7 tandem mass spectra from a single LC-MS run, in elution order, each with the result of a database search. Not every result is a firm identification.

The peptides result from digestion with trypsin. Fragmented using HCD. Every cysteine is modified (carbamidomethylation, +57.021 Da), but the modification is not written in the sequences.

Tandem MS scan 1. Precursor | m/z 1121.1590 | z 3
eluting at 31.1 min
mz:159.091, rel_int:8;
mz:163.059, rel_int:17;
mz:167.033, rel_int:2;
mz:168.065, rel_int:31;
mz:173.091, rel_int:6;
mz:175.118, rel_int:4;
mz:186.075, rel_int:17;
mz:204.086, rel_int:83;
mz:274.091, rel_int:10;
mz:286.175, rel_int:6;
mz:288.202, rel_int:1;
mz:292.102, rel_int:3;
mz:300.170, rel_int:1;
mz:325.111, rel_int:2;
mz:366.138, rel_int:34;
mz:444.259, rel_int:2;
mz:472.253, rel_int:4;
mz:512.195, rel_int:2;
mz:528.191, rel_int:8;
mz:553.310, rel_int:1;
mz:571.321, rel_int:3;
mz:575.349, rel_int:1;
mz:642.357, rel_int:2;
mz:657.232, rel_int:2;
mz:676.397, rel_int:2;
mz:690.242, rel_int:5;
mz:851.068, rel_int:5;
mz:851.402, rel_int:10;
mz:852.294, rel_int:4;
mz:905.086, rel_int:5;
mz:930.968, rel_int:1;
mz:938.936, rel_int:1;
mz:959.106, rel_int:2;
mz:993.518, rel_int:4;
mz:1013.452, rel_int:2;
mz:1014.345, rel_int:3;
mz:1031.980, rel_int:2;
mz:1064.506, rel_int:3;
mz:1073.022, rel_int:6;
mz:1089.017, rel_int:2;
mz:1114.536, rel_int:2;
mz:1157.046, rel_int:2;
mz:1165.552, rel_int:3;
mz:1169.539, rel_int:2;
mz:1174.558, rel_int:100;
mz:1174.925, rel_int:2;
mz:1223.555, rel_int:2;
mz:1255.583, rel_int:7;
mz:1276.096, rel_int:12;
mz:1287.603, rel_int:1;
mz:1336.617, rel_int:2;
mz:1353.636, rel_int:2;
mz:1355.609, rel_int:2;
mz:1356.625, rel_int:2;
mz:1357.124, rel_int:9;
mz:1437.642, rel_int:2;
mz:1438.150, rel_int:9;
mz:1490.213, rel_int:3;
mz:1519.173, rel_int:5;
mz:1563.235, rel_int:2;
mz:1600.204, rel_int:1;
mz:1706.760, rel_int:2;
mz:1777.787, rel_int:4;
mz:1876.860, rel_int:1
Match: TALWVATDHNMDNTSTVLR with an N-glycan of about 1216 Da, composition not settled [very likely, 90%]
Interpreted peaks:
mz:159.091, rel_int:8, id:immonium W;
mz:163.059, rel_int:17, id:none;
mz:167.033, rel_int:2, id:none;
mz:168.065, rel_int:31, id:ox HexNAc-2H2O;
mz:173.091, rel_int:6, id:b2+;
mz:175.118, rel_int:4, id:y1+;
mz:186.075, rel_int:17, id:ox HexNAc-H2O;
mz:204.086, rel_int:83, id:ox HexNAc;
mz:274.091, rel_int:10, id:none;
mz:286.175, rel_int:6, id:b3+;
mz:288.202, rel_int:1, id:y2+;
mz:292.102, rel_int:3, id:none;
mz:300.170, rel_int:1, id:int. LW;
mz:325.111, rel_int:2, id:none;
mz:366.138, rel_int:34, id:ox HexHexNAc;
mz:444.259, rel_int:2, id:a4+;
mz:472.253, rel_int:4, id:b4+;
mz:512.195, rel_int:2, id:none;
mz:528.191, rel_int:8, id:ox Hex2HexNAc;
mz:553.310, rel_int:1, id:b5-H2O+;
mz:571.321, rel_int:3, id:b5+;
mz:575.349, rel_int:1, id:y5+;
mz:642.357, rel_int:2, id:b6+;
mz:657.232, rel_int:2, id:none;
mz:676.397, rel_int:2, id:y6+;
mz:690.242, rel_int:5, id:none;
mz:851.068, rel_int:5, id:Y2+++;
mz:851.402, rel_int:10, id:Y2+++ M+1;
mz:852.294, rel_int:4, id:none;
mz:905.086, rel_int:5, id:Y3+++;
mz:930.968, rel_int:1, id:none;
mz:938.936, rel_int:1, id:none;
mz:959.106, rel_int:2, id:Y4+++;
mz:993.518, rel_int:4, id:none;
mz:1013.452, rel_int:2, id:none;
mz:1014.345, rel_int:3, id:none;
mz:1031.980, rel_int:2, id:none;
mz:1064.506, rel_int:3, id:none;
mz:1073.022, rel_int:6, id:Y0++;
mz:1089.017, rel_int:2, id:none;
mz:1114.536, rel_int:2, id:none;
mz:1157.046, rel_int:2, id:none;
mz:1165.552, rel_int:3, id:none;
mz:1169.539, rel_int:2, id:none;
mz:1174.558, rel_int:100, id:Y1++;
mz:1174.925, rel_int:2, id:none;
mz:1223.555, rel_int:2, id:b11-NH3+;
mz:1255.583, rel_int:7, id:none;
mz:1276.096, rel_int:12, id:Y2++;
mz:1287.603, rel_int:1, id:y11+;
mz:1336.617, rel_int:2, id:none;
mz:1353.636, rel_int:2, id:none;
mz:1355.609, rel_int:2, id:b12+;
mz:1356.625, rel_int:2, id:none;
mz:1357.124, rel_int:9, id:Y3++;
mz:1437.642, rel_int:2, id:none;
mz:1438.150, rel_int:9, id:Y4++;
mz:1490.213, rel_int:3, id:none;
mz:1519.173, rel_int:5, id:Y5++;
mz:1563.235, rel_int:2, id:none;
mz:1600.204, rel_int:1, id:none;
mz:1706.760, rel_int:2, id:none;
mz:1777.787, rel_int:4, id:none;
mz:1876.860, rel_int:1, id:none

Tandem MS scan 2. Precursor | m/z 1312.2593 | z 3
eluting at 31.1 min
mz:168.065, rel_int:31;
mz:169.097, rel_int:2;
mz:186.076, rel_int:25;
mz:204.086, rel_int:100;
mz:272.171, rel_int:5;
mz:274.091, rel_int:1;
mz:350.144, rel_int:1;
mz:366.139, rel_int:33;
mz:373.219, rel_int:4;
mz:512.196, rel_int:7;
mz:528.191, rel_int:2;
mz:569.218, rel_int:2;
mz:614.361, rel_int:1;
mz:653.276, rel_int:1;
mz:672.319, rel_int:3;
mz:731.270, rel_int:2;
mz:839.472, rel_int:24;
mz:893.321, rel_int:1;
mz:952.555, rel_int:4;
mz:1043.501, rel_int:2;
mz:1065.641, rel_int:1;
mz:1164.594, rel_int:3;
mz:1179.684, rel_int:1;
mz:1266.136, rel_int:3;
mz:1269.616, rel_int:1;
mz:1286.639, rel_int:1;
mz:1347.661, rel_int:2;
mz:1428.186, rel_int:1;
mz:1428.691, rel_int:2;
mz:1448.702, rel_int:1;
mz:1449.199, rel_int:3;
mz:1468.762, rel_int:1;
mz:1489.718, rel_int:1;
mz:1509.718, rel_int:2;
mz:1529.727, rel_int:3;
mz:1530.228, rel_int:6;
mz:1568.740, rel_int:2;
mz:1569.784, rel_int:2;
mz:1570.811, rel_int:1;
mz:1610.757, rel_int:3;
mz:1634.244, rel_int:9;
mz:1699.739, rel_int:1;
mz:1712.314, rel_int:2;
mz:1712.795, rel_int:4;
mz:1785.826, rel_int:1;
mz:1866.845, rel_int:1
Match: VIN(+1809.67)QTTCENLLPQQITPR [very likely, 90%]
Calculated mass: 3933.7658 Da
Order not shown by the fragments: V1-T6, C7-E8, P12-Q13, Q14-I15, P17-R18
Interpreted peaks:
mz:168.065, rel_int:31, id:ox HexNAc-2H2O;
mz:169.097, rel_int:2, id:none;
mz:186.076, rel_int:25, id:ox HexNAc-H2O;
mz:204.086, rel_int:100, id:ox HexNAc;
mz:272.171, rel_int:5, id:y2+;
mz:274.091, rel_int:1, id:none;
mz:350.144, rel_int:1, id:none;
mz:366.139, rel_int:33, id:ox HexHexNAc;
mz:373.219, rel_int:4, id:y3+;
mz:512.196, rel_int:7, id:ox HexHexNAcFuc;
mz:528.191, rel_int:2, id:ox Hex2HexNAc;
mz:569.218, rel_int:2, id:none;
mz:614.361, rel_int:1, id:y5+;
mz:653.276, rel_int:1, id:none;
mz:672.319, rel_int:3, id:none;
mz:731.270, rel_int:2, id:none;
mz:839.472, rel_int:24, id:y7+;
mz:893.321, rel_int:1, id:none;
mz:952.555, rel_int:4, id:y8+;
mz:1043.501, rel_int:2, id:none;
mz:1065.641, rel_int:1, id:y9+;
mz:1164.594, rel_int:3, id:Y1++;
mz:1179.684, rel_int:1, id:y10+;
mz:1266.136, rel_int:3, id:Y2++;
mz:1269.616, rel_int:1, id:b11-NH3+;
mz:1286.639, rel_int:1, id:b11+;
mz:1347.661, rel_int:2, id:none;
mz:1428.186, rel_int:1, id:Y4++;
mz:1428.691, rel_int:2, id:Y4++ M+1;
mz:1448.702, rel_int:1, id:none;
mz:1449.199, rel_int:3, id:none;
mz:1468.762, rel_int:1, id:y12+;
mz:1489.718, rel_int:1, id:none;
mz:1509.718, rel_int:2, id:none;
mz:1529.727, rel_int:3, id:none;
mz:1530.228, rel_int:6, id:none;
mz:1568.740, rel_int:2, id:none;
mz:1569.784, rel_int:2, id:none;
mz:1570.811, rel_int:1, id:none;
mz:1610.757, rel_int:3, id:none;
mz:1634.244, rel_int:9, id:none;
mz:1699.739, rel_int:1, id:none;
mz:1712.314, rel_int:2, id:none;
mz:1712.795, rel_int:4, id:none;
mz:1785.826, rel_int:1, id:none;
mz:1866.845, rel_int:1, id:none

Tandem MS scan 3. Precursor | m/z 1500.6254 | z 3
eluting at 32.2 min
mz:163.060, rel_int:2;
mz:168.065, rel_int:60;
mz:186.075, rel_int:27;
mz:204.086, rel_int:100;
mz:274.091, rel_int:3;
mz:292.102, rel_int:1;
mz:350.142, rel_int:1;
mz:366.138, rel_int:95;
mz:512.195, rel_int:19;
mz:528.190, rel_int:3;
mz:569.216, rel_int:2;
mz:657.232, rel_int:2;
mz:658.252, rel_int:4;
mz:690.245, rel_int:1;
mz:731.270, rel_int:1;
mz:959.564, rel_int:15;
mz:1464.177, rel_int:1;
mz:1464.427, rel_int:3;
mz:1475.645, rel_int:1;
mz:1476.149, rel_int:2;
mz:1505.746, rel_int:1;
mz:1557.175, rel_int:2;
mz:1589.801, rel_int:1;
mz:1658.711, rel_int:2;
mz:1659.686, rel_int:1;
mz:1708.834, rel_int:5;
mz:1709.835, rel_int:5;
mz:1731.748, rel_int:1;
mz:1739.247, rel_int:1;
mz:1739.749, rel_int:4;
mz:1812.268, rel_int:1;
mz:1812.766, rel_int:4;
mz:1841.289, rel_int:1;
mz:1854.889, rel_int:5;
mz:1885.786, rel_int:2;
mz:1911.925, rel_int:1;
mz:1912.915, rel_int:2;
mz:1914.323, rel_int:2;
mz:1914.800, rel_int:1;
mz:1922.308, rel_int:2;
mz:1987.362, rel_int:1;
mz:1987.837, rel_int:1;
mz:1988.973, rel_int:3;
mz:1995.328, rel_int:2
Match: no reliable match

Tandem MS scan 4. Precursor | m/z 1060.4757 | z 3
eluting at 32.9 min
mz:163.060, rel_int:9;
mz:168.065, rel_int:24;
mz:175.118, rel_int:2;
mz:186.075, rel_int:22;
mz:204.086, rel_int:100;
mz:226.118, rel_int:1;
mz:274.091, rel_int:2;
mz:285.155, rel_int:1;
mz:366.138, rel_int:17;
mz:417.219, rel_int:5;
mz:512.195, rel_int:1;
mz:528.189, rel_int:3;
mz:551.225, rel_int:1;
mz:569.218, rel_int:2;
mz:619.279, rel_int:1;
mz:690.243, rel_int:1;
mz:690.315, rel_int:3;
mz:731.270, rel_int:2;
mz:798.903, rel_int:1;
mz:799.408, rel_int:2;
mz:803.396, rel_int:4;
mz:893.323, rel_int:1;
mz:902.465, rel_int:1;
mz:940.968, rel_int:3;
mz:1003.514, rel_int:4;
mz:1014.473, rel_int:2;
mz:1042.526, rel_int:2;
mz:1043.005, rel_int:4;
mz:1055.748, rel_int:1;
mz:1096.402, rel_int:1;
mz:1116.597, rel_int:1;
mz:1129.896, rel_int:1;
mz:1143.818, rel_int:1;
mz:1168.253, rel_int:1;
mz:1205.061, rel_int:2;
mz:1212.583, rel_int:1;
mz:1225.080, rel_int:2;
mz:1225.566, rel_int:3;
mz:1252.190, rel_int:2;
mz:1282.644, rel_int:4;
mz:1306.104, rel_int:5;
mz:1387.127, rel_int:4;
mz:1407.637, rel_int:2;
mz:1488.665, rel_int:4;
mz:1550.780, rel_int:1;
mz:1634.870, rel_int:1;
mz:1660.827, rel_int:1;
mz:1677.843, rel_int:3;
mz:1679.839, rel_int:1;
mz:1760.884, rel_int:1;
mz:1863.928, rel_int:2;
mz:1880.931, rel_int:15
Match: NGIYNITVLASDQGGR plus an N-glycan near 1502 Da; its composition is open [very likely, 90%]
Interpreted peaks:
mz:163.060, rel_int:9, id:none;
mz:168.065, rel_int:24, id:ox HexNAc-2H2O;
mz:175.118, rel_int:2, id:y1+;
mz:186.075, rel_int:22, id:ox HexNAc-H2O;
mz:204.086, rel_int:100, id:ox HexNAc;
mz:226.118, rel_int:1, id:none;
mz:274.091, rel_int:2, id:none;
mz:285.155, rel_int:1, id:b3+;
mz:366.138, rel_int:17, id:ox HexHexNAc;
mz:417.219, rel_int:5, id:y4+;
mz:512.195, rel_int:1, id:none;
mz:528.189, rel_int:3, id:ox Hex2HexNAc;
mz:551.225, rel_int:1, id:none;
mz:569.218, rel_int:2, id:none;
mz:619.279, rel_int:1, id:y6+;
mz:690.243, rel_int:1, id:none;
mz:690.315, rel_int:3, id:y7+;
mz:731.270, rel_int:2, id:none;
mz:798.903, rel_int:1, id:none;
mz:799.408, rel_int:2, id:none;
mz:803.396, rel_int:4, id:y8+;
mz:893.323, rel_int:1, id:none;
mz:902.465, rel_int:1, id:y9+;
mz:940.968, rel_int:3, id:Y1++;
mz:1003.514, rel_int:4, id:y10+;
mz:1014.473, rel_int:2, id:none;
mz:1042.526, rel_int:2, id:none;
mz:1043.005, rel_int:4, id:none;
mz:1055.748, rel_int:1, id:none;
mz:1096.402, rel_int:1, id:none;
mz:1116.597, rel_int:1, id:y11+;
mz:1129.896, rel_int:1, id:none;
mz:1143.818, rel_int:1, id:none;
mz:1168.253, rel_int:1, id:none;
mz:1205.061, rel_int:2, id:none;
mz:1212.583, rel_int:1, id:none;
mz:1225.080, rel_int:2, id:none;
mz:1225.566, rel_int:3, id:none;
mz:1252.190, rel_int:2, id:none;
mz:1282.644, rel_int:4, id:none;
mz:1306.104, rel_int:5, id:none;
mz:1387.127, rel_int:4, id:none;
mz:1407.637, rel_int:2, id:none;
mz:1488.665, rel_int:4, id:none;
mz:1550.780, rel_int:1, id:none;
mz:1634.870, rel_int:1, id:none;
mz:1660.827, rel_int:1, id:none;
mz:1677.843, rel_int:3, id:Y0+;
mz:1679.839, rel_int:1, id:none;
mz:1760.884, rel_int:1, id:none;
mz:1863.928, rel_int:2, id:none;
mz:1880.931, rel_int:15, id:Y1+

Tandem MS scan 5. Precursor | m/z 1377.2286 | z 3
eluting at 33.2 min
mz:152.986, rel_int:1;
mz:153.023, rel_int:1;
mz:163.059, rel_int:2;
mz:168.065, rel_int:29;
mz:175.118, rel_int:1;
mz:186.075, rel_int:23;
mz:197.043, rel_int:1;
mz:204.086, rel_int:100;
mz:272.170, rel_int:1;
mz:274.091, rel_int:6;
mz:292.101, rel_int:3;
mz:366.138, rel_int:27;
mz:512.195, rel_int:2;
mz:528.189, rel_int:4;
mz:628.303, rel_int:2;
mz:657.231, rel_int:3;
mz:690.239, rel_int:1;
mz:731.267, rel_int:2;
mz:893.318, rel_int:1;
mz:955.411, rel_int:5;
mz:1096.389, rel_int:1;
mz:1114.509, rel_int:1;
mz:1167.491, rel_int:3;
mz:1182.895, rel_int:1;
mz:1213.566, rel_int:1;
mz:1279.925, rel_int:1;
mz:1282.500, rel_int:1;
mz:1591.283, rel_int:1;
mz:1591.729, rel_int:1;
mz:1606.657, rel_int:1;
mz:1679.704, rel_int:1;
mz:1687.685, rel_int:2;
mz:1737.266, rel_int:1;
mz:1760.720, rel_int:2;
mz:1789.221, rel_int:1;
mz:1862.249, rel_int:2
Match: unidentified

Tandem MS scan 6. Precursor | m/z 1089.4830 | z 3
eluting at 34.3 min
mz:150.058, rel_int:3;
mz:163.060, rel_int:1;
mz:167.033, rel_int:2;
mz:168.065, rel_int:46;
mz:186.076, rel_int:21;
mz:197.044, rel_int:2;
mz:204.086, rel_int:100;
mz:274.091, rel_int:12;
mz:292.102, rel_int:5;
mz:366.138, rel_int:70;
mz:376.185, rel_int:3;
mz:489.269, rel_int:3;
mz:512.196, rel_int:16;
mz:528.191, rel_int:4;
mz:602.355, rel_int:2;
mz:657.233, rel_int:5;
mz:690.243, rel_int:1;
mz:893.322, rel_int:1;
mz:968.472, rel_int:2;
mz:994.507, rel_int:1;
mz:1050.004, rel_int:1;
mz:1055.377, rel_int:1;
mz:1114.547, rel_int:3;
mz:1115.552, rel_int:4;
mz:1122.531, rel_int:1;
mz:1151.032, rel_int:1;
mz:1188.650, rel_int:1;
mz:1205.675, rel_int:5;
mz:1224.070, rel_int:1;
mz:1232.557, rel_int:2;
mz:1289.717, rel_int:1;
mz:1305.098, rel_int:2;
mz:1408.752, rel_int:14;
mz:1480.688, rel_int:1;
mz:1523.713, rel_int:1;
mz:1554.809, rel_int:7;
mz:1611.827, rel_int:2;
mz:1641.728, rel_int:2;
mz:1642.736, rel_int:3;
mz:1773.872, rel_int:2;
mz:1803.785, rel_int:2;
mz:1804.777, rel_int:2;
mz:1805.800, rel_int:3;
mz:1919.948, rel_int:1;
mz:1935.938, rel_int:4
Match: LDFIILN(+2059.73)ETK as its M+1 isotope [very likely, 90%]
Calculated mass: 3264.4053 Da
Order not shown by the fragments: L1-F3, L6-K10
Interpreted peaks:
mz:150.058, rel_int:3, id:none;
mz:163.060, rel_int:1, id:none;
mz:167.033, rel_int:2, id:none;
mz:168.065, rel_int:46, id:ox HexNAc-2H2O;
mz:186.076, rel_int:21, id:ox HexNAc-H2O;
mz:197.044, rel_int:2, id:none;
mz:204.086, rel_int:100, id:ox HexNAc;
mz:274.091, rel_int:12, id:ox NeuAc-H2O;
mz:292.102, rel_int:5, id:ox NeuAc;
mz:366.138, rel_int:70, id:ox HexHexNAc;
mz:376.185, rel_int:3, id:b3+;
mz:489.269, rel_int:3, id:b4+;
mz:512.196, rel_int:16, id:ox HexHexNAcFuc;
mz:528.191, rel_int:4, id:ox Hex2HexNAc;
mz:602.355, rel_int:2, id:b5+;
mz:657.233, rel_int:5, id:ox HexHexNAcNeuAc;
mz:690.243, rel_int:1, id:none;
mz:893.322, rel_int:1, id:none;
mz:968.472, rel_int:2, id:Y4++;
mz:994.507, rel_int:1, id:none;
mz:1050.004, rel_int:1, id:none;
mz:1055.377, rel_int:1, id:none;
mz:1114.547, rel_int:3, id:none;
mz:1115.552, rel_int:4, id:none;
mz:1122.531, rel_int:1, id:none;
mz:1151.032, rel_int:1, id:none;
mz:1188.650, rel_int:1, id:none;
mz:1205.675, rel_int:5, id:Y0+;
mz:1224.070, rel_int:1, id:none;
mz:1232.557, rel_int:2, id:none;
mz:1289.717, rel_int:1, id:none;
mz:1305.098, rel_int:2, id:none;
mz:1408.752, rel_int:14, id:Y1+;
mz:1480.688, rel_int:1, id:none;
mz:1523.713, rel_int:1, id:none;
mz:1554.809, rel_int:7, id:Y1+Fuc+;
mz:1611.827, rel_int:2, id:Y2+;
mz:1641.728, rel_int:2, id:none;
mz:1642.736, rel_int:3, id:none;
mz:1773.872, rel_int:2, id:Y3+;
mz:1803.785, rel_int:2, id:none;
mz:1804.777, rel_int:2, id:none;
mz:1805.800, rel_int:3, id:none;
mz:1919.948, rel_int:1, id:none;
mz:1935.938, rel_int:4, id:Y4+

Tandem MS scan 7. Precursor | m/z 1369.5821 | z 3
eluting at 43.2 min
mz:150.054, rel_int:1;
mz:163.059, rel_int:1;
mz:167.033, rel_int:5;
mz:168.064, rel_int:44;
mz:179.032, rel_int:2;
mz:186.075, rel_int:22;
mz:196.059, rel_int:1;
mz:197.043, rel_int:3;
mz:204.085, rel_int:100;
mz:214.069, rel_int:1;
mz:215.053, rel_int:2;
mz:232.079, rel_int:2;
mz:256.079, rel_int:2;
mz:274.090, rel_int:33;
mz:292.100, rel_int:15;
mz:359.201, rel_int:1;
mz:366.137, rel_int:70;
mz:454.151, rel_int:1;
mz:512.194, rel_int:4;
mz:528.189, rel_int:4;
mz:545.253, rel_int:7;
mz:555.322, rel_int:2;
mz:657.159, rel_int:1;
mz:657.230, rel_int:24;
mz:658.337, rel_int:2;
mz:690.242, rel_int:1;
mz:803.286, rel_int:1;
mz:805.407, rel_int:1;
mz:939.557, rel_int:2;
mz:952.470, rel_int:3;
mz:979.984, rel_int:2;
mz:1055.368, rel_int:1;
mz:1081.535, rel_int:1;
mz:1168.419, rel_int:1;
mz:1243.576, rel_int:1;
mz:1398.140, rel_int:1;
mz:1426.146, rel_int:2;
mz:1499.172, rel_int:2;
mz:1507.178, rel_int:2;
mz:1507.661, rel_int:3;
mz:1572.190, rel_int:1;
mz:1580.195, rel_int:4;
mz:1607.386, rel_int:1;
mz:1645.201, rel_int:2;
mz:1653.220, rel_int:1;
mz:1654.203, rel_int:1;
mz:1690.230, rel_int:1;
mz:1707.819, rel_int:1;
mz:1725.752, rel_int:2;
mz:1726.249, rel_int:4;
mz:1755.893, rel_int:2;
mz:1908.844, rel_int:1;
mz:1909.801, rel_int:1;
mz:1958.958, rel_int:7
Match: YLGN(+2350.83)ATAIFFLPDEGK [very likely, 90%]
Calculated mass: 4105.7183 Da
Order not shown by the fragments: Y1-I8, P12-K16
Interpreted peaks:
mz:150.054, rel_int:1, id:none;
mz:163.059, rel_int:1, id:none;
mz:167.033, rel_int:5, id:none;
mz:168.064, rel_int:44, id:ox HexNAc-2H2O;
mz:179.032, rel_int:2, id:none;
mz:186.075, rel_int:22, id:ox HexNAc-H2O;
mz:196.059, rel_int:1, id:none;
mz:197.043, rel_int:3, id:none;
mz:204.085, rel_int:100, id:ox HexNAc;
mz:214.069, rel_int:1, id:none;
mz:215.053, rel_int:2, id:none;
mz:232.079, rel_int:2, id:none;
mz:256.079, rel_int:2, id:none;
mz:274.090, rel_int:33, id:ox NeuAc-H2O;
mz:292.100, rel_int:15, id:ox NeuAc;
mz:359.201, rel_int:1, id:none;
mz:366.137, rel_int:70, id:ox HexHexNAc;
mz:454.151, rel_int:1, id:none;
mz:512.194, rel_int:4, id:ox HexHexNAcFuc;
mz:528.189, rel_int:4, id:ox Hex2HexNAc;
mz:545.253, rel_int:7, id:y5+;
mz:555.322, rel_int:2, id:none;
mz:657.159, rel_int:1, id:none;
mz:657.230, rel_int:24, id:ox HexHexNAcNeuAc;
mz:658.337, rel_int:2, id:y6+;
mz:690.242, rel_int:1, id:none;
mz:803.286, rel_int:1, id:none;
mz:805.407, rel_int:1, id:y7+;
mz:939.557, rel_int:2, id:none;
mz:952.470, rel_int:3, id:y8+;
mz:979.984, rel_int:2, id:Y1++;
mz:1055.368, rel_int:1, id:none;
mz:1081.535, rel_int:1, id:b10-NH3+;
mz:1168.419, rel_int:1, id:none;
mz:1243.576, rel_int:1, id:Y4++;
mz:1398.140, rel_int:1, id:none;
mz:1426.146, rel_int:2, id:none;
mz:1499.172, rel_int:2, id:none;
mz:1507.178, rel_int:2, id:none;
mz:1507.661, rel_int:3, id:none;
mz:1572.190, rel_int:1, id:none;
mz:1580.195, rel_int:4, id:none;
mz:1607.386, rel_int:1, id:none;
mz:1645.201, rel_int:2, id:none;
mz:1653.220, rel_int:1, id:none;
mz:1654.203, rel_int:1, id:none;
mz:1690.230, rel_int:1, id:none;
mz:1707.819, rel_int:1, id:none;
mz:1725.752, rel_int:2, id:none;
mz:1726.249, rel_int:4, id:none;
mz:1755.893, rel_int:2, id:Y0+;
mz:1908.844, rel_int:1, id:none;
mz:1909.801, rel_int:1, id:none;
mz:1958.958, rel_int:7, id:Y1+